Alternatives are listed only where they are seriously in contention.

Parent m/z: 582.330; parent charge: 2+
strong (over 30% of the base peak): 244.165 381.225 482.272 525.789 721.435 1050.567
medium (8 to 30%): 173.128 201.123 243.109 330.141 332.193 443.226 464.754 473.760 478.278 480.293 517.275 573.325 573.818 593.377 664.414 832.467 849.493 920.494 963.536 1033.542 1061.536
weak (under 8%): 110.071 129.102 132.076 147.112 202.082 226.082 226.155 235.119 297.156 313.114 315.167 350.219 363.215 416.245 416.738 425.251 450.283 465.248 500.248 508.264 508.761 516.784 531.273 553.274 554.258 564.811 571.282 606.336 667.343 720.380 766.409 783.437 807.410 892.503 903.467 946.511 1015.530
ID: ISNQGALVHPK (99%)
Formula: C51H86N16O15
Explained intensity: 84%
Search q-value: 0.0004
Protein match: Eukaryotic translation initiation factor 6 (FGENESH: predicted gene_11.336, A0A061B3S8)
Measured neutral mass: 1162.645 Da
Stretches of unproven order: none
Labelled peaks:
147.11	y1
244.17	y2
381.23	y3
480.29	y4
593.38	y5
664.41	y6
721.44	y7
849.49	y8
425.25	y8^2+
963.54	y9
482.27	y9^2+
1050.57	y10
525.79	y10^2+
201.12	b2
315.17	b3
443.23	b4
500.25	b5
571.28	b6
783.44	b8
920.49	b9
129.10	y1-18
226.16	y2-18
363.22	y3-18
832.47	y8-17
416.74	y8-17^2+
946.51	y9-17
473.76	y9-17^2+
1033.54	y10-17
516.78	y10-18^2+
517.28	y10-17^2+
297.16	b3-18
553.27	b6-18
554.26	b6-17
667.34	b7-17
766.41	b8-17
903.47	b9-17
173.13	a2
892.50	a9
573.33	parent-18^2+
573.82	parent-17^2+
202.08	internal SN
235.12	internal HP
243.11	internal NQ
330.14	internal SNQ
350.22	internal LVH
110.07	immonium H

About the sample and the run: The study's record names Yarrowia lipolytica and Rhodotorula toruloides. The sample: strain: IFO0880; material: cells; method: label-free data-dependent acquisition, Orbitrap Fusion Lumos. Protease used: trypsin. Fragmentation by HCD.